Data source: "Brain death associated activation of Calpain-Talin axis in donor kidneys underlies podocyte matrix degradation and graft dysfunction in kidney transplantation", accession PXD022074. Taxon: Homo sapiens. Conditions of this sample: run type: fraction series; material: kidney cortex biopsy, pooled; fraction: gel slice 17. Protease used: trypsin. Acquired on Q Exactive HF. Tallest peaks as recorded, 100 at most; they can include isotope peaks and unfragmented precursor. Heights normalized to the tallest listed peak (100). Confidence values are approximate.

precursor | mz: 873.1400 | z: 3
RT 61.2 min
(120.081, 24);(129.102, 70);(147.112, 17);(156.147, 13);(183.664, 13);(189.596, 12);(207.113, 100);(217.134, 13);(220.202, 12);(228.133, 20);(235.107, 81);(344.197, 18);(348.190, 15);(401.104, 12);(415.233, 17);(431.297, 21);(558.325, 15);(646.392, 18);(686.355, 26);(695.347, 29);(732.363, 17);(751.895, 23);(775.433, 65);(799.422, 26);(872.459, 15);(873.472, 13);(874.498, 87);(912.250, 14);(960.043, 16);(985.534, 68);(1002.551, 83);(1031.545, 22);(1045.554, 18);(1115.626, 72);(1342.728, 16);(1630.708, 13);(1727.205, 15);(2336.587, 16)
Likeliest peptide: SFLENLKVNTENLLQVENTGKVK (confidence 90%)
PTMs: none
Chemical formula: C115H193N31O38
Precursor mass error: -5.4 ppm
Explained intensity: 69%
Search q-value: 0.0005
Source protein: Phenazine biosynthesis-like domain-containing protein (PBLD, P30039)
Residues: 172-194
Taxon: Homo sapiens
Measured neutral mass: 2616.398 Da
Order not shown by the fragments: S1-F2, E4-N9, T10-N12, Q15-V16, N18-T19, G20-V22
What each peak is: immonium F 120.08 | y1-H2O 129.10 | y1 147.11 | a2 207.11 | internal-NL 228.13 | b2 235.11 | b3 348.19 | y4 431.30 | y10++ 558.33 | y6 646.39 | b6-H2O 686.36 | b12++ 695.35 | b13++ 751.90 | y7 775.43 | b14-H2O++ 799.42 | y9-NH3 985.53 | y9 1002.55 | b9 1045.55 | y10 1115.63